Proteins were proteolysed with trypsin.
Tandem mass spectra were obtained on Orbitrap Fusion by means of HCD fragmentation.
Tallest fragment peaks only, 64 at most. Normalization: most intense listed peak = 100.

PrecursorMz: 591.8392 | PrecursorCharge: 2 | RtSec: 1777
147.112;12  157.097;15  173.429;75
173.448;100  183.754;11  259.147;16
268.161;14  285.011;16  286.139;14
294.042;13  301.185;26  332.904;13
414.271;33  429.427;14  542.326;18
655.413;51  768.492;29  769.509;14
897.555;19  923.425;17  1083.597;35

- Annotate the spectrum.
  147.112: y1; 301.185: y3; 414.271: y4; 542.326: y5; 655.413: y6; 768.492: y7; 897.555: y8; 1083.597: y10; 157.097: b2; 286.139: b3

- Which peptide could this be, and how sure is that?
  1) VGEEILQLGPK [0.99]

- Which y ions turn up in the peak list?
  y1, y3, y4, y5, y6, y7, y8 and y10.

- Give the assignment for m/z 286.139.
  The peak at m/z 286.139 comes from b3, that is, the first 3 residues (VGE), charge 1+.

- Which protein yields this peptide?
  Hydroxymethylpyrimidine/phosphomethylpyrimidine kinase (thiD, Q186F5), residues 162 to 172.